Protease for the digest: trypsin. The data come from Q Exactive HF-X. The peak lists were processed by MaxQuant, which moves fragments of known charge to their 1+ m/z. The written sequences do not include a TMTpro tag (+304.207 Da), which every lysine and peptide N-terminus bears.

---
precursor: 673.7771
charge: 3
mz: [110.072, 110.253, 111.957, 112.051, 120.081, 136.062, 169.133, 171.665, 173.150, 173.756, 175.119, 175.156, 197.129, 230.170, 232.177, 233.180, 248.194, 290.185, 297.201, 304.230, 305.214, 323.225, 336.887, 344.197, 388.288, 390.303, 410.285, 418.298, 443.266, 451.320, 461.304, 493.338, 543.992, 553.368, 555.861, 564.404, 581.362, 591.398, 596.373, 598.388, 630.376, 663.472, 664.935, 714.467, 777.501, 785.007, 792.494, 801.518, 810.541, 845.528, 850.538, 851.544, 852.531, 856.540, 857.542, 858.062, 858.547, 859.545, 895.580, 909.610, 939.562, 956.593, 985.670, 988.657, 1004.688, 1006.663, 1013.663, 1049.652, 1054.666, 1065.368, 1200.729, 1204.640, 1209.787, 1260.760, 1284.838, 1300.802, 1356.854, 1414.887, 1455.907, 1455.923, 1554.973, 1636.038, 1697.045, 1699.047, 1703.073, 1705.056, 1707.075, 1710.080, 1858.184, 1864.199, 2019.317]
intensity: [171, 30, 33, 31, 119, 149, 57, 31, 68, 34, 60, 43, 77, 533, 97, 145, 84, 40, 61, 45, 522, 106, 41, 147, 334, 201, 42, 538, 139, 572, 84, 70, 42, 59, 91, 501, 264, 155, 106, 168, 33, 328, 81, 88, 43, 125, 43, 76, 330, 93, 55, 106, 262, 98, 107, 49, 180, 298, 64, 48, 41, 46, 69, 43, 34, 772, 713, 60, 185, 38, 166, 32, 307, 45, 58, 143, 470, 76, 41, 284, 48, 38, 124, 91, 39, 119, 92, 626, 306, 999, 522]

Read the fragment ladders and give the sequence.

The precursor at m/z 673.7771, charge 3+, has a neutral mass of 2018.309 Da.

The y series goes from the C-terminus, and its starting value is water plus a proton (19.018):
y1 451.320: +432.302 = K(+304.21)
y2 564.404: +113.084 = L/I
y3 663.472: +99.068 = V
y4 810.541: +147.069 = F
y5 909.610: +99.069 = V
y6 1006.663: +97.053 = P
Delta (MH+ - last y): 1012.65 = residues left unassigned

Series: b; read from: N-terminus; start: a proton (1.007):
b1 418.298: +417.291 = L/I with the terminal +304.21
b2 581.362: +163.064 = Y
b3 1013.663: +432.301 = K(+304.21)
b5 1209.787: +196.124 = a gap that fits P + V (order open)
b6 1356.854: +147.067 = F
b7 1455.923: +99.069 = V
Delta (MH+ - H2O - last b): 545.38 = a gap that fits K(+304.21) + L/I (order open)

The matching peptide is LYKPVFVLK; 2018.311 Da is its calculated mass. Telling L from I takes more than these masses.

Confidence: secure, 99%
Fragment annotation:
  120.081 F immonium
  305.214 cleaved tag
  344.197 int PVF
  390.303 a1
  418.298 b1
  443.266 int PVFV
  451.320 y1
  553.368 a2
  555.861 b4++
  564.404 y2
  581.362 b2
  663.472 y3
  785.007 b8++
  792.494 int YKPV
  801.518 y8++
  810.541 y4
  909.610 y5
  985.670 a3
  1006.663 y6
  1013.663 b3
  1209.787 b5
  1356.854 b6
  1455.923 b7
  2019.317 p